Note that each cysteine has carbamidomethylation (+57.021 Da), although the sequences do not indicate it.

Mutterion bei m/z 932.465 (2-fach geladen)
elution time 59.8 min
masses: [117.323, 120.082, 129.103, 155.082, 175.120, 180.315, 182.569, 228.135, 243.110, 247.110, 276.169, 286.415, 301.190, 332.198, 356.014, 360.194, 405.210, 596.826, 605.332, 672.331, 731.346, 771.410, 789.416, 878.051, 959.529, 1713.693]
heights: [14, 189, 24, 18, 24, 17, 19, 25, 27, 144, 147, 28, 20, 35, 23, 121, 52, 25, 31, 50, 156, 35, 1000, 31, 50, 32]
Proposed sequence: [Acetyl]-GFLNQESSGIPSSLETR
Reliability: very high
Formula: C79H126N22O30
Theoretical neutral mass: 1862.9010 Da
Bond coverage: 9 of 16
From protein: Polyunsaturated fatty acid lipoxygenase ALOX15B (ALOX15B, O15296)
Protein positions: 519-535
Residues whose order the peaks leave open: G1-F2, N4-E6, G9-I10, P11-S12, S13-L14
Marked peaks: imm(F) 120.082; y(1) 175.120; internal LN 228.135; internal NQ 243.110; b(2) 247.110; y(2) 276.169; a(3) 332.198; b(3) 360.194; y(3) 405.210; y(5) 605.332; b(6) 731.346; y(7)-H2O 771.410; y(7) 789.416; y(9) 959.529

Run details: The sample analysed here came from Homo sapiens. The protease here was trypsin. Fragmentation: HCD.